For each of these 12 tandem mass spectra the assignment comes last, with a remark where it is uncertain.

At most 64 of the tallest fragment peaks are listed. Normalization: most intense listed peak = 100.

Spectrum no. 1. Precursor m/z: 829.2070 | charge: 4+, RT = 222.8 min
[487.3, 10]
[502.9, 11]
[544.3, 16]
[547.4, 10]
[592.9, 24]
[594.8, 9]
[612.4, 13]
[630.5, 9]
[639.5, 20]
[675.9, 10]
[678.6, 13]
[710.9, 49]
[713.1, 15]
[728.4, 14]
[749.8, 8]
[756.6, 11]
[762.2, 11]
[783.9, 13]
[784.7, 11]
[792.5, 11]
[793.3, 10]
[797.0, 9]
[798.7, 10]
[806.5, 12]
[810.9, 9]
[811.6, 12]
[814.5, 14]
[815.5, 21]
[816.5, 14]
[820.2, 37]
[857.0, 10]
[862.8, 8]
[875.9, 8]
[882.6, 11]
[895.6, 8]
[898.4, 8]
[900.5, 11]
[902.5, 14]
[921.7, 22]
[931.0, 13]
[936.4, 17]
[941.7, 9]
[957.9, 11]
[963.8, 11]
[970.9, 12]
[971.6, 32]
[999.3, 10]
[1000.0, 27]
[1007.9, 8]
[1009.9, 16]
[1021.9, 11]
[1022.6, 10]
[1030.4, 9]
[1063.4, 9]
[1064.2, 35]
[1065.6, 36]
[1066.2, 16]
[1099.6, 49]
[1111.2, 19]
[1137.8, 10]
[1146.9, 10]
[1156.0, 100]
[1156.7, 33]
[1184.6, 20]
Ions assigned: 728.4 (y6), 815.5 (y7 +S), 902.5 (y8 +S), 1030.4 (y9 +Q), 1184.6 (y11 +PG), 936.4 (y15++), 1111.2 (y18++ +TTF), 1146.9 (y19++ +A), 612.4 (b4), 900.5 (b13++), 1065.6 (b16++ +QDS), 749.8 (y14-NH3++), 1022.6 (b8 or b15++), 816.5 (y7 M+1)
Peptide call: (+229.16)-AVVLPISLATTFK(+229.16)QDSPGQSSGFVYSR (almost certain)
Formula: C145[13C]8H243N35[15N]2O44; Backbone bonds with an ion: 10 of 26; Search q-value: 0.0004; Protein's organism: Rattus norvegicus

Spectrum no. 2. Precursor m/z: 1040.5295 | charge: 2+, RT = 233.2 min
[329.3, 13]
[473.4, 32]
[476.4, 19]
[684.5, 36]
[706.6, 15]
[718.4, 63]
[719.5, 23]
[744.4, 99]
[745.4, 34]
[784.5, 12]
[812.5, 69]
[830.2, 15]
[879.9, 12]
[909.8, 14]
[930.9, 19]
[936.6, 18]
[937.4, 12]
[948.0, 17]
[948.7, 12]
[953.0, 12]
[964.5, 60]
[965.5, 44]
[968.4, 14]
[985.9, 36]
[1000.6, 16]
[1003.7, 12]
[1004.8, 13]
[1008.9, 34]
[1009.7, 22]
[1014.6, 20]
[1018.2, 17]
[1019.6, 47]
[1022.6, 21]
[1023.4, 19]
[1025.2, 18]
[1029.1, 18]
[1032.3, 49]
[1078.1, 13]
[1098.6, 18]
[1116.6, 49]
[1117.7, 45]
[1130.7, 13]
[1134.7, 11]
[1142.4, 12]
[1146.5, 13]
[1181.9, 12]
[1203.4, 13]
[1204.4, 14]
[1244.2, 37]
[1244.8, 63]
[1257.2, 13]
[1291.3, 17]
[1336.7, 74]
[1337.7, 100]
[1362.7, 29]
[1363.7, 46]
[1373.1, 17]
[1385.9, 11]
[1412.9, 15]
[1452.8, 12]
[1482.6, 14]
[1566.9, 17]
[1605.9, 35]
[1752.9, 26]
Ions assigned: 718.4 (y6), 1019.6 (y8 +WD), 1116.6 (y9 +P), 1336.7 (y11 +GY), 329.3 (b1 +(+229.16)-V), 744.4 (b4 +WND), 964.5 (b6 +GY), 1362.7 (b9 +PWD), 1098.6 (y9-H2O), 784.5 (b5-NH3), 936.6 (a6), 719.5 (y6 M+1), 745.4 (b4 M+1), 965.5 (b6 M+1)
Peptide call: (+229.16)-VWNDGYPWDMVVITR (highly likely)
Formula: C94[13C]4H143N22[15N]O25S; Backbone bonds with an ion: 5 of 14; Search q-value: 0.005; Protein's organism: Rattus norvegicus

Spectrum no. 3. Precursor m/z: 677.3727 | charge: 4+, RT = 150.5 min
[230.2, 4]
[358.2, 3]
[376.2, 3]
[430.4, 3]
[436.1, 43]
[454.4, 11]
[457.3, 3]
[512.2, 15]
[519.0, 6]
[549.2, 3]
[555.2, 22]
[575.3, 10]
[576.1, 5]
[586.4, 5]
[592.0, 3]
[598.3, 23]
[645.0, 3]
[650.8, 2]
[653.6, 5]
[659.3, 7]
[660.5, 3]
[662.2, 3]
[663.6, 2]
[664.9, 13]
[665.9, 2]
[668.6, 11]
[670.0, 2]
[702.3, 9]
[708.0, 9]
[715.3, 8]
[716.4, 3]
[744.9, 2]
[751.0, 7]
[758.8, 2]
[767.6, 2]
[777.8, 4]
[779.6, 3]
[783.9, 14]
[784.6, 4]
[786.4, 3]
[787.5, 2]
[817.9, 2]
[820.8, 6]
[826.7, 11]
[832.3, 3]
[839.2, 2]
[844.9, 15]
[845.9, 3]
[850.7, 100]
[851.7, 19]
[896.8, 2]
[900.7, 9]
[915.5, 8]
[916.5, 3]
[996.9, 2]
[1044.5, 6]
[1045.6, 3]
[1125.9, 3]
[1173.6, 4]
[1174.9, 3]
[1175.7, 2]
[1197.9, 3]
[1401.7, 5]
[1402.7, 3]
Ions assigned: 376.2 (y1 +K(+229.16)), 454.4 (y4++ +SSK(+229.16)), 519.0 (y5++ +E), 575.3 (y6++ +L), 653.6 (y7++ +R), 767.6 (y9++ +ID), 512.2 (y9+++), 832.3 (y10++ +E), 555.2 (y10+++), 896.8 (y11++ +E), 598.3 (y11+++), 996.9 (y13++ +AE), 664.9 (y13+++), 708.0 (y14+++ +E), 1125.9 (y15++ +E), 783.9 (y16+++ +V), 457.3 (b2 +(+229.16)-QV), 586.4 (b3 +E), 715.3 (b4 +E), 786.4 (b5 +A), 915.5 (b6 +E), 1044.5 (b7 +E), 1173.6 (b8 +E), 1401.7 (b10 +ID), 779.6 (b11++ +R), 900.7 (b13++ +LE), 716.4 (b4 M+1), 787.5 (b5 M+1), 916.5 (b6 M+1), 1045.6 (b7 M+1), 1402.7 (b10 M+1)
Peptide call: (+229.16)-QVEEAEEEIDRLESSK(+229.16)K(+229.16) (almost certain)
Formula: C107[13C]12H199N26[15N]3O41; Backbone bonds with an ion: 13 of 16; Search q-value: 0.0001

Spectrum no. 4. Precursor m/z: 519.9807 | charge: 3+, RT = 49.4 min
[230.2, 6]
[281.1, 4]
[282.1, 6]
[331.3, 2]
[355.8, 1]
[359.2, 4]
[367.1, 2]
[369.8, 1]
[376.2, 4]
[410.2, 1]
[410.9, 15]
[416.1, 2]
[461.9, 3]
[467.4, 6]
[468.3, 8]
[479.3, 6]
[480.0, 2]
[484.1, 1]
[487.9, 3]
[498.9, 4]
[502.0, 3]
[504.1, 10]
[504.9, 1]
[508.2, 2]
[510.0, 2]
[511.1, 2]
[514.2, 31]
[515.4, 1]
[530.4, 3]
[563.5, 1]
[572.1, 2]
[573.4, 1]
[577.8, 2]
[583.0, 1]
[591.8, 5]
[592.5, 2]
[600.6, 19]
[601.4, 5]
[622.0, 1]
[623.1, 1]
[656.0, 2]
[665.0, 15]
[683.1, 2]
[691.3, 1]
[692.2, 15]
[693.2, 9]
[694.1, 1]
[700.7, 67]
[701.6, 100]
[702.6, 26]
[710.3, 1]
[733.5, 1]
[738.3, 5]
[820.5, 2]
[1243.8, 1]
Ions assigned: 376.2 (y1 +K(+229.16)), 367.1 (y2++ +K(+229.16)), 410.9 (y3++ +S), 479.3 (y4++ +H), 600.6 (y7++ +GNA), 530.4 (b3 +(+229.16)-EGN), 738.3 (b5 +AH), 514.2 (p-H2O+++)
Peptide call: (+229.16)-EGNAHSK(+229.16)K(+229.16) (almost certain)
Formula: C59[13C]12H119N16[15N]3O19; Backbone bonds with an ion: 6 of 7; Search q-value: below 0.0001; Protein's organism: Rattus norvegicus

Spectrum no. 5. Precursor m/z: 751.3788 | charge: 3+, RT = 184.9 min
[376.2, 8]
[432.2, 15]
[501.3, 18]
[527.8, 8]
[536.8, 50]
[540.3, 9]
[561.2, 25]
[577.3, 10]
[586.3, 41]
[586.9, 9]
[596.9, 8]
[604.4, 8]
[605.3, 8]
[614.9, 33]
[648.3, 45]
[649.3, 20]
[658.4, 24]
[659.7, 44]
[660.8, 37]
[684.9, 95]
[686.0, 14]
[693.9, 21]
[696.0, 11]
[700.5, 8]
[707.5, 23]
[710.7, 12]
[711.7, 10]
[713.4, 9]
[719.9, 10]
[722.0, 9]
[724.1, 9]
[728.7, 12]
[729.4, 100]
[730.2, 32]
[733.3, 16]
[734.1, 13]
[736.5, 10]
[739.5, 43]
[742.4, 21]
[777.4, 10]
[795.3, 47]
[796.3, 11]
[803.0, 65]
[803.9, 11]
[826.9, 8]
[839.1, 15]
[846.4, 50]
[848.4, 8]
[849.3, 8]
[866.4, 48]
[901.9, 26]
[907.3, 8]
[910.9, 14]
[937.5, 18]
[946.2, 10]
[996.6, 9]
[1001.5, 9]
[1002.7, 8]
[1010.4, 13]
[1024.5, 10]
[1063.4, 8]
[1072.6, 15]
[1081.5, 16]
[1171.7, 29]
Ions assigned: 432.2 (y3 +EQR), 561.2 (y4 +E), 648.3 (y5 +S), 795.3 (y6 +F), 866.4 (y7 +A), 937.5 (y8 +A), 1024.5 (y9 +S), 1081.5 (y10 +G), 1001.5 (b7), 1072.6 (b8 +A), 1171.7 (b9 +V), 586.3 (b9++), 614.9 (b10++ +G), 658.4 (b11++ +S), 693.9 (b12++ +A), 729.4 (b13++ +A), 803.0 (b14++ +F), 846.4 (b15++ +S), 910.9 (b16++ +E), 777.4 (y6-H2O), 848.4 (y7-H2O), 577.3 (b9-H2O++), 684.9 (b12-H2O++), 901.9 (b16-H2O++), 649.3 (y5 M+1), 796.3 (y6 M+1)
Peptide call: (+229.16)-LSEAEELAVGSAAFSEEQR (almost certain)
Formula: C93[13C]4H155N24[15N]O36; Backbone bonds with an ion: 10 of 18; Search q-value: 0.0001; Protein's organism: Rattus norvegicus

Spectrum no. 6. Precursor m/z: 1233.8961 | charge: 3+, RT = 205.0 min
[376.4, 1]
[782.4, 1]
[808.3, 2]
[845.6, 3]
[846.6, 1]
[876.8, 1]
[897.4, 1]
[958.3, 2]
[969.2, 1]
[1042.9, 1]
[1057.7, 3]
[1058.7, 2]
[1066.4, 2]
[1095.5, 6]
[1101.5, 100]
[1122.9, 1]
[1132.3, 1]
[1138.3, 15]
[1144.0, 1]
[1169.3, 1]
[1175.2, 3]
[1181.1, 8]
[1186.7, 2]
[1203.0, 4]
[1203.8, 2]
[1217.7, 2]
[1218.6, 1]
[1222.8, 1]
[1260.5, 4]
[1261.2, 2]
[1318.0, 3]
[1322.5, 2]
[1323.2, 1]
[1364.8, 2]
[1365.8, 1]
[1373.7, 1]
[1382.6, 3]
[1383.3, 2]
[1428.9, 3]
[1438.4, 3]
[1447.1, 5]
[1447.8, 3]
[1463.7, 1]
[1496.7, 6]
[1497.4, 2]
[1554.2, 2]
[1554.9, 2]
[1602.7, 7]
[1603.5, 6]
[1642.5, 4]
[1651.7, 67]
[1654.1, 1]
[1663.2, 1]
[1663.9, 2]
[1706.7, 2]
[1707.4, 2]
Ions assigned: 845.6 (y5), 1203.0 (y17++), 1260.5 (y18++ +D), 1318.0 (y19++ +D), 1382.6 (y20++ +E), 1447.1 (y21++ +E), 1066.4 (b9), 1322.5 (b21++), 846.6 (y5 M+1)
Peptide call: (+42.01)-TQQPPDVEEDDC(+57.02)LSEYHHLFC(+57.02)PDLLQDK(+229.16) (highly likely)
Formula: C157[13C]4H240N39[15N]O56S2; Backbone bonds with an ion: 7 of 27; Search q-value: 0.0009

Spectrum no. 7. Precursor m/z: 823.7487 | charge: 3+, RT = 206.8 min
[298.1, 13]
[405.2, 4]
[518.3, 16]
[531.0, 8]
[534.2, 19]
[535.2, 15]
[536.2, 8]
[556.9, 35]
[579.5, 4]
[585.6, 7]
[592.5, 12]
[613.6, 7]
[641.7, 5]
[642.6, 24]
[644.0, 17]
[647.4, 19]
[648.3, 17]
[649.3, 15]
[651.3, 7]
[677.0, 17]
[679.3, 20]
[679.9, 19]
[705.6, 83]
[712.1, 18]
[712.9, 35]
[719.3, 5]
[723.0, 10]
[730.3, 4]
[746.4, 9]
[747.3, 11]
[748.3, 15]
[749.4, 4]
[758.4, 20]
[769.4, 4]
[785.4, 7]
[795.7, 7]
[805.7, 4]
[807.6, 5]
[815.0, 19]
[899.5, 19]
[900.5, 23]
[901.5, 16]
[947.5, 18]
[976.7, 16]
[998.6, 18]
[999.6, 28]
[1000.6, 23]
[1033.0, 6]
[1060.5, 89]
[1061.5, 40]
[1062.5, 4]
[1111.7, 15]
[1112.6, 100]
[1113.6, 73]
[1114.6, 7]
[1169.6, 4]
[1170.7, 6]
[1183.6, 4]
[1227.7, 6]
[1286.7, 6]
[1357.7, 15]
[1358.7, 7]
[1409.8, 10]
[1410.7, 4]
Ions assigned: 405.2 (y3 +ETR), 518.3 (y4 +L), 900.5 (y8), 1112.6 (y10 +PD), 556.9 (y10++), 1183.6 (y11 +A), 592.5 (y11++), 1409.8 (y13 +PE), 705.6 (y13++), 719.3 (b4), 947.5 (b6 +LD), 1060.5 (b7 +L), 1286.7 (b9 +PE), 644.0 (b9++), 1357.7 (b10 +A), 679.3 (b10++), 976.7 (b16++), 1033.0 (b17++ +L), 998.6 (y9-NH3), 901.5 (y8 M+1), 1061.5 (b7 M+1), 1113.6 (y10 M+1), 1358.7 (b10 M+1), 1410.7 (y13 M+1)
Peptide call: (+229.16)-SELC(+57.02)LDLPEAPDDPAVLETR (highly likely)
Formula: C103[13C]4H174N25[15N]O38S; Backbone bonds with an ion: 8 of 19; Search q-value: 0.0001

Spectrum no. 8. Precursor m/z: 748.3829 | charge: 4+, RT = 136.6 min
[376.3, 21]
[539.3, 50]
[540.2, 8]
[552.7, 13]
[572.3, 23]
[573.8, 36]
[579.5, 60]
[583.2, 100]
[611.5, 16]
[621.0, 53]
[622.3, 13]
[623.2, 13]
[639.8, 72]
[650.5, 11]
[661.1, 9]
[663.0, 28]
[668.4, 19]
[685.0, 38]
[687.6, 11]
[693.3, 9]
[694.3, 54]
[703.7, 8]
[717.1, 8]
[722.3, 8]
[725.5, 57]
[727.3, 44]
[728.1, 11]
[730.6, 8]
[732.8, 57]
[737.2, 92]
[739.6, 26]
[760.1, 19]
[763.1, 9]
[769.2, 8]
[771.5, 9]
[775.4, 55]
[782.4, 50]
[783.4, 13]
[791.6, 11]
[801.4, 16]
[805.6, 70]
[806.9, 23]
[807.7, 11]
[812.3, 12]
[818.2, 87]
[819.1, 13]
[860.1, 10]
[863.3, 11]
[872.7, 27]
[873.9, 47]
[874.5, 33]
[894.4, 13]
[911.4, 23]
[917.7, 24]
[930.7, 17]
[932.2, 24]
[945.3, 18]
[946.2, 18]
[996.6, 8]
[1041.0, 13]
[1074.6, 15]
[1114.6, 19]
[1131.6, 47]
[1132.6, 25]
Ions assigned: 376.3 (y1 +K(+229.16)), 539.3 (y2 +Y), 668.4 (y3 +E), 782.4 (y4 +N), 911.4 (y5 +E), 1074.6 (y6 +Y), 1131.6 (y7 +G), 771.5 (y10++ +C(+57.02)HI), 917.7 (y12++ +YE), 572.3 (b3 +(+229.16)-LND), 579.5 (b6++ +K(+229.16)LD), 661.1 (b7++ +Y), 725.5 (b8++ +E), 805.6 (b9++ +C(+57.02)), 873.9 (b10++ +H), 583.2 (b10+++), 930.7 (b11++ +I), 621.0 (b11+++), 639.8 (b12+++ +G), 694.3 (b13+++ +Y), 737.2 (b14+++ +E), 775.4 (b15+++ +N), 818.2 (b16+++ +E), 872.7 (b17+++ +Y), 894.4 (y5-NH3), 1114.6 (y7-NH3), 650.5 (y3-H2O or y13+++), 540.2 (y2 M+1), 783.4 (y4 M+1), 1132.6 (y7 M+1)
Peptide call: (+229.16)-LNDK(+229.16)LDYEC(+57.02)HIGYENEYK(+229.16) (almost certain)
Formula: C125[13C]12H207N28[15N]3O41S; Backbone bonds with an ion: 13 of 17; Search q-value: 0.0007; Protein's organism: Rattus norvegicus

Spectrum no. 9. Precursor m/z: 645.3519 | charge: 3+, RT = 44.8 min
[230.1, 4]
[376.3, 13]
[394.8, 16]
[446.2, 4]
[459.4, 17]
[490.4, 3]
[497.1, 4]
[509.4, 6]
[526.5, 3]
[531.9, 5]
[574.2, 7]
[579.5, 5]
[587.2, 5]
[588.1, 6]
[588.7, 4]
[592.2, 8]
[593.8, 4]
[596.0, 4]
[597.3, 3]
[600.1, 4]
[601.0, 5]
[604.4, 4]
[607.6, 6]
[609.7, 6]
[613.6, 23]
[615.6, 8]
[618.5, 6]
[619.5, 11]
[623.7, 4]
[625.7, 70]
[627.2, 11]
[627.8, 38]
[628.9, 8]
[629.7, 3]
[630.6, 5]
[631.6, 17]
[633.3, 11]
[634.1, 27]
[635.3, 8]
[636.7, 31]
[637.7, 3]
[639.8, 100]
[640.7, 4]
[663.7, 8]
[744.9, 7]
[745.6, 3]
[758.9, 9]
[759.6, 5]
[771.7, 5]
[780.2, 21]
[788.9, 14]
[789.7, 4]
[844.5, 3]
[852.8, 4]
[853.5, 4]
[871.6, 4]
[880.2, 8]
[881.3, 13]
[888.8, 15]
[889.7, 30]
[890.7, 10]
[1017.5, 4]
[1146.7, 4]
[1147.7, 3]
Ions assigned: 376.3 (y1 +K(+229.16)), 788.9 (y4 +QQR), 394.8 (y4++), 459.4 (y5++ +E), 588.1 (y7++ +QE), 604.4 (b4), 888.8 (b6 +RQ), 509.4 (b7++ +E), 1146.7 (b8 +E), 574.2 (b8++), 780.2 (b11++ +QQR), 639.8 (p-H2O+++), 789.7 (y4 M+1), 1147.7 (b8 M+1)
Peptide call: (+229.16)-SEASRQEEQQRK(+229.16) (almost certain)
Formula: C73[13C]8H138N24[15N]2O28; Backbone bonds with an ion: 6 of 11; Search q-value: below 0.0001; Protein's organism: Rattus norvegicus

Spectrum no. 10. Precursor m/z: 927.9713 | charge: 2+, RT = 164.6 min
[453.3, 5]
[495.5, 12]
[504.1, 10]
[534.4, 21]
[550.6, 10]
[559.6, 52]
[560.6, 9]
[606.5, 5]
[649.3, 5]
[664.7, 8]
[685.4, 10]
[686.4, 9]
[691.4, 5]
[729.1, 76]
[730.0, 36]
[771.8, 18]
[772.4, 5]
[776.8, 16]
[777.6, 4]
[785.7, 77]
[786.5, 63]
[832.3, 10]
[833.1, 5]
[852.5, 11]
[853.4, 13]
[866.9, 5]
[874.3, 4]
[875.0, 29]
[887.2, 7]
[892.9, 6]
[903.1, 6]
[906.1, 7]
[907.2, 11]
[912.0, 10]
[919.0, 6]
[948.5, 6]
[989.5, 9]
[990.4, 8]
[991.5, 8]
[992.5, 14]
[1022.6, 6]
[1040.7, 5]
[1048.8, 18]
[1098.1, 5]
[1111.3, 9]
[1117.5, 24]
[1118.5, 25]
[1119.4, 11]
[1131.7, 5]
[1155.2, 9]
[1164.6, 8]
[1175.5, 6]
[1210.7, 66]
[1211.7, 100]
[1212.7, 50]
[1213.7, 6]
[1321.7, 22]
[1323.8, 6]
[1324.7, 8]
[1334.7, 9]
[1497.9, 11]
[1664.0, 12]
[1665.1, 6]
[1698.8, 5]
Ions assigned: 534.4 (y4), 649.3 (y5 +D), 1164.6 (y10), 1334.7 (y12 +GL), 1497.9 (y13 +Y), 691.4 (b4), 948.5 (b7 +GAE), 1321.7 (b10 +EED), 919.0 (p-H2O++)
Peptide call: (+229.16)-QYGLGAEEEDVFIR (highly likely)
Formula: C80[13C]4H128N19[15N]O27; Backbone bonds with an ion: 6 of 13; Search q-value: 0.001; Protein's organism: Rattus norvegicus

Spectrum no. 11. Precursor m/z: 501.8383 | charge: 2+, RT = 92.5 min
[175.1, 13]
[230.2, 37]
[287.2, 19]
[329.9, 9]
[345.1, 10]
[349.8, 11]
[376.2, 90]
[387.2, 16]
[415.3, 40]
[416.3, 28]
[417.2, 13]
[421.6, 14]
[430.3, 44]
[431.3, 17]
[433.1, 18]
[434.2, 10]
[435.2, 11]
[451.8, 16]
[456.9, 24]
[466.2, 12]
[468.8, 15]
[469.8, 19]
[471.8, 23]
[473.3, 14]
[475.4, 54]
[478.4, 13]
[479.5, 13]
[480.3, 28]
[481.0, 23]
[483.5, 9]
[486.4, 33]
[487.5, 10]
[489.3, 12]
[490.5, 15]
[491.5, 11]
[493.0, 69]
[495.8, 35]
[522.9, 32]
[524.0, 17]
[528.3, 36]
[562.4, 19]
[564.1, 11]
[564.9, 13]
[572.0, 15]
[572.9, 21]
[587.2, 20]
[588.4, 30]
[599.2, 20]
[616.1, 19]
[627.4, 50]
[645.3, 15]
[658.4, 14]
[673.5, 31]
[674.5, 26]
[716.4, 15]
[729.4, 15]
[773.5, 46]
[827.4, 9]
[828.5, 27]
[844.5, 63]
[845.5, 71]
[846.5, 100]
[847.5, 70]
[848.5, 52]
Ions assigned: no assignments
Peptide call: not identified

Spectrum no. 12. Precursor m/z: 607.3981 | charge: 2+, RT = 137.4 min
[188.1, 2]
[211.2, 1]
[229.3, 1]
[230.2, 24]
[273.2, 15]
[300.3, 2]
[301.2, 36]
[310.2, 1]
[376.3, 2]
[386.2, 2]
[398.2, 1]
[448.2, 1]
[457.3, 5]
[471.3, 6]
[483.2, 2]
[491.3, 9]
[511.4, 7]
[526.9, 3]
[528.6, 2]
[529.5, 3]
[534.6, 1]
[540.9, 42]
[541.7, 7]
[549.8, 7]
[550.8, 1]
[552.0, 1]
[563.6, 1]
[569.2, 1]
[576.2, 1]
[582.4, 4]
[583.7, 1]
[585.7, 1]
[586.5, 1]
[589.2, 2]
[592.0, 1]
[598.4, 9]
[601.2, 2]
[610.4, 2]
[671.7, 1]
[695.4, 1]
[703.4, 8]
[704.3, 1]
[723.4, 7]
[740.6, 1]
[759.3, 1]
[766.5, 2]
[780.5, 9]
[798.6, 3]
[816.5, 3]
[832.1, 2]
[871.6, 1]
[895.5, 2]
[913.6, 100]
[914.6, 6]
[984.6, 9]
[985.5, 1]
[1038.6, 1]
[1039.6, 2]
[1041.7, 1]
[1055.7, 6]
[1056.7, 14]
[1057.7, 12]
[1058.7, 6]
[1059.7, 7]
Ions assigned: 491.3 (y2 +K(+229.16)D), 703.4 (y4 +VL), 816.5 (y5 +L), 913.6 (y6 +P), 457.3 (y6++), 301.2 (b1 +(+229.16)-A), 511.4 (b3 +PL), 723.4 (b5 +VL), 540.9 (b6++ +K(+229.16)), 798.6 (y5-H2O), 273.2 (a1), 582.4 (a4), 598.4 (p-H2O++), 704.3 (y4 M+1), 914.6 (y6 M+1)
Peptide call: (+229.16)-APLVLK(+229.16)D (highly likely)
Formula: C51[13C]8H102N10[15N]2O14; Backbone bonds with an ion: 5 of 6; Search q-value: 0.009; Protein's organism: Rattus norvegicus

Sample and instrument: Sample: Rattus norvegicus. The sample: strain: Han Wistar (RjHan:WI); time: 12 weeks on diet; diet: CDAA and CSAA animals mixed in one TMT plex. The proteins had been digested by trypsin. The spectra come from Orbitrap Fusion Lumos, and fragmentation was by CID. Fragment masses are of low resolution, good to about 0.5 m/z.